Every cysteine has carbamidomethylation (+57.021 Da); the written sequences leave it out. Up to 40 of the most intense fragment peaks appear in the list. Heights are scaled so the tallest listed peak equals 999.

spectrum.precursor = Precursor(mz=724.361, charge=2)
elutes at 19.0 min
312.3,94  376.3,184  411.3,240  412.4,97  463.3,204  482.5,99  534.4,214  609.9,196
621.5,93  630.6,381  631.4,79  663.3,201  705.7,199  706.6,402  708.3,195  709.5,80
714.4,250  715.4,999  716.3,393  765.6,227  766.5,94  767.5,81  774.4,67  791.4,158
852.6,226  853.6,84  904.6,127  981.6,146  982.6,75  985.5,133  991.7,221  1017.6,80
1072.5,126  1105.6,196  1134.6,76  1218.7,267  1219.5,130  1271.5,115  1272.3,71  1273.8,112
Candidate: TQLNSLQEASGGSR 99%
PTMs: none | Elemental formula: C57H98N20O24 | Intensity explained: 48% | Precursor neutral mass: 1446.707 Da
Peak labels: 376.3 y4; 463.3 y5; 534.4 y6; 609.9 y12^2+; 663.3 y7; 715.4 p-H2O^2+; 774.4 y8-NH3; 791.4 y8; 904.6 y9; 985.5 b9; 991.7 y10; 1072.5 b10; 1105.6 y11; 1218.7 y12; 1219.5 y12 13C; 1273.8 b13

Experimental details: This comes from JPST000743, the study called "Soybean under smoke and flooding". Sample details: organism: Glycine max. Digestion was done with trypsin. Spectra from LTQ Orbitrap. Fragments were measured at unit resolution, so match them within 0.5 m/z.